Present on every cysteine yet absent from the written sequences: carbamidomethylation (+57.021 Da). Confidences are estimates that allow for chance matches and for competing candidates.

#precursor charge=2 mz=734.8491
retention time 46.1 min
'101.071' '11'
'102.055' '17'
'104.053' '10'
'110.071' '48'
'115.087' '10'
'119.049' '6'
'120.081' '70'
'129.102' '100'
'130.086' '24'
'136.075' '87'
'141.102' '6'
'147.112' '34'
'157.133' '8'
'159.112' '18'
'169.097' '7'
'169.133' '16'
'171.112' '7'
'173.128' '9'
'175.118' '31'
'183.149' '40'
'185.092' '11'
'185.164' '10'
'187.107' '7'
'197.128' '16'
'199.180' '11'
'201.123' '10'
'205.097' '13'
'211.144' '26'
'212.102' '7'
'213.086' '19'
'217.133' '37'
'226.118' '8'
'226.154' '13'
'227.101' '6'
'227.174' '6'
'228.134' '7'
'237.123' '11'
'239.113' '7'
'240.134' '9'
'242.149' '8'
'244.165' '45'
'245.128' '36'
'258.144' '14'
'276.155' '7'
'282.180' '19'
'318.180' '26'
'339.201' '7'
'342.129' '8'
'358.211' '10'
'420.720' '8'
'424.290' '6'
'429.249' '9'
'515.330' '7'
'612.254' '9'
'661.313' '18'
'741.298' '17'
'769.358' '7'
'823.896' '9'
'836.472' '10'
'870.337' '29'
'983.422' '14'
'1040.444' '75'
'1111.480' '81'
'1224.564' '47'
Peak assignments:
175.118 y1
612.254 y4
741.298 y5
870.337 y6
983.422 y7
1040.444 y8
1111.480 y9
1224.564 y10
661.313 y11++
245.128 b2
358.211 b3
429.249 b4
217.133 a2
171.112 GL internal
183.149 PL-CO internal
211.144 PL internal
242.149 LAG internal
282.180 PLA internal
339.201 PLAG internal
102.055 immonium E
120.081 immonium F
136.075 immonium Y
Proposed sequence: FPLAGLEENYCR - almost certain
PTMs: only the fixed ones
Monoisotopic mass: 1467.6816 Da
Error: +1.4 ppm
Share of listed intensity explained: 53%
Backbone bonds with an ion: 9 of 11
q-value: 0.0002
Observed mass: 1467.684 Da
Residues whose order the peaks leave open: N9-C11

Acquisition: Enzymatic digestion was performed using trypsin. Acquired on Q Exactive HF-X.